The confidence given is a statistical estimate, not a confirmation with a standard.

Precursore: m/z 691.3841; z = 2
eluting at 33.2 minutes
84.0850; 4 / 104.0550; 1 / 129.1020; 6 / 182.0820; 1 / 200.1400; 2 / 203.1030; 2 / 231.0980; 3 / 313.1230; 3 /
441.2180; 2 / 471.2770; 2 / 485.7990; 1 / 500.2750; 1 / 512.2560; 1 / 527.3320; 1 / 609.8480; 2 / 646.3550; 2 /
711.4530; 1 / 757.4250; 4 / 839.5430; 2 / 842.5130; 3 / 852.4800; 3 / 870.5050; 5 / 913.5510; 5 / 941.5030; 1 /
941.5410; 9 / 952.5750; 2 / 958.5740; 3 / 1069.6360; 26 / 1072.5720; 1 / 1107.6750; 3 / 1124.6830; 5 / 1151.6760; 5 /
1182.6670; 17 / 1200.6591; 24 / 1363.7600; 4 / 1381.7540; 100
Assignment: TEIREKLAKMY
Confidence in the match: 0.99
Modifications: none
Formula: C61H104N16O18S
Matched intensity: 74%
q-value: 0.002
Organism: Homo sapiens
Labelled peaks: 182.0820 = y1+, 313.1230 = y2+, 441.2180 = y3+, 512.2560 = y4+, 1151.6760 = y9+, 231.0980 = b2+, 757.4250 = b6+, 870.5050 = b7+, 941.5410 = b8+, 471.2770 = b8++, 1069.6360 = b9+, 1182.6670 = b10-H2O+, 203.1030 = a2+, 842.5130 = a7+, 913.5510 = a8+, 1381.7540 = precursor+, 200.1400 = internal-AK, 527.3320 = internal-IREK, 104.0550 = immonium M

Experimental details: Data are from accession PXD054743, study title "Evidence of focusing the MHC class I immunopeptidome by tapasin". Sample origin: Homo sapiens. Experimental condition: strain: LCL 721.220; material: B-lymphoblast cell line; genotype: HLA-B*44:02 with tapasin; extract: MHC class I immunoaffinity purified peptides, acid eluted; fraction: 5. No enzymatic digestion preceded the measurement of these peptides. MS used: TripleTOF 5600.